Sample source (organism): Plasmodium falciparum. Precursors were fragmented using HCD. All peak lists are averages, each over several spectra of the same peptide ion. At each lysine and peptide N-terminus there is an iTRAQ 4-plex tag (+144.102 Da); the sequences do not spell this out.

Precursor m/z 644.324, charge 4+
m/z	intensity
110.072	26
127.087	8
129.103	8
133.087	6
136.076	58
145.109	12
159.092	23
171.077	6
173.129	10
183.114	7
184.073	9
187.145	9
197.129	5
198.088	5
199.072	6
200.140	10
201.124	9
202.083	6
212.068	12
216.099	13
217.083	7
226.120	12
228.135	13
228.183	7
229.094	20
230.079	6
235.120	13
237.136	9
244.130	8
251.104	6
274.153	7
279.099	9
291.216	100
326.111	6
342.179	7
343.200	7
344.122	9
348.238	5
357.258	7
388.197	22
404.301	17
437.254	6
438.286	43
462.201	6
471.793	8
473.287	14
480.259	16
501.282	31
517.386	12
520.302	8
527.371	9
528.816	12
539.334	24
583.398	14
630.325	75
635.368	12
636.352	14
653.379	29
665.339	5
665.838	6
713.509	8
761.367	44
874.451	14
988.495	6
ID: ENIEMLNNNLYDTNVNTFK
Probability: 0.99
Modified residues: only the fixed ones; Matched intensity: 63%; Backbone bonds with an ion: 11 of 18
Fragment ions:
  291.216 y1
  438.286 y2
  539.334 y3
  653.379 y4
  274.153 b1
  388.197 b2
  501.282 b3
  630.325 b4
  761.367 b5
  874.451 b6
  988.495 b7
  635.368 y4-H2O
  636.352 y4-NH3
  473.287 a3
  198.088 TN-H2O internal
  199.072 DT-H2O internal
  200.140 NI-CO internal
  216.099 TN internal
  217.083 DT internal
  228.135 NI internal
  229.094 NN internal
  251.104 YD-CO internal
  279.099 YD internal
  342.179 LNN internal
  136.076 immonium Y
  145.109 whole tag